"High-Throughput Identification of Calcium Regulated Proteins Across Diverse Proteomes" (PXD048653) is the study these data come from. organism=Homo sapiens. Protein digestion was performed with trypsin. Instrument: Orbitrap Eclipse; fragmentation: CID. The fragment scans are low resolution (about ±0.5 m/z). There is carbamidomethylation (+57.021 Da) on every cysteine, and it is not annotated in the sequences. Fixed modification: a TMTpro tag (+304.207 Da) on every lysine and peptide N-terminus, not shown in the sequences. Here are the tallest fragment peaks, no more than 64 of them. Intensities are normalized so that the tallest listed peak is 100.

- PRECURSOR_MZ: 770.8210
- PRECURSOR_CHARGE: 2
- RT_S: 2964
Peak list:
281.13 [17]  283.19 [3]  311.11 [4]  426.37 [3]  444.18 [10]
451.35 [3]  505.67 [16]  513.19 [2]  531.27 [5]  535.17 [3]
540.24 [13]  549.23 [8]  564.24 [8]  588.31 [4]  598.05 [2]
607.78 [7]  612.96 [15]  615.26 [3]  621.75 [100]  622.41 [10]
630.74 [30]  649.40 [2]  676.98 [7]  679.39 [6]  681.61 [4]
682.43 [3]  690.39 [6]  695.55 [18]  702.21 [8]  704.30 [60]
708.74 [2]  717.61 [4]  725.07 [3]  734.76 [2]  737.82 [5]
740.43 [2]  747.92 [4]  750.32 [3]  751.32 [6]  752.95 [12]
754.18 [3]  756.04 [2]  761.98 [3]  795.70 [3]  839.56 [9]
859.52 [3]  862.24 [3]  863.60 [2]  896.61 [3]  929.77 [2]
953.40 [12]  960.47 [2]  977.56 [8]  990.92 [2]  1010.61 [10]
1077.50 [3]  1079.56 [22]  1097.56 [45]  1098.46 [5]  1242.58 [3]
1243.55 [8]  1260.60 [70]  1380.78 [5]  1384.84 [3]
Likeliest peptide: CVDCNGSYFD
Match confidence: 99%
Could also be: none found
Mods: only the fixed ones; Precursor error: -1.3 ppm; Explained intensity: 40%; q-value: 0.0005; Neutral mass: 1539.627 Da
What each peak is: y2 (281.13), y3 (444.18), y4-H2O (513.19), y4 (531.27), b2 (564.24), y5 (588.31), b3 (679.39), y6 (702.21), precursor-H2O++ (761.98), b4 (839.56), y7 (862.24), b5 (953.40), y8-NH3 (960.47), y8 (977.56), b6 (1010.61), b7-H2O (1079.56), b7 (1097.56), b7 M+1 (1098.46), b8-H2O (1242.58), b8-NH3 (1243.55), b8 (1260.60)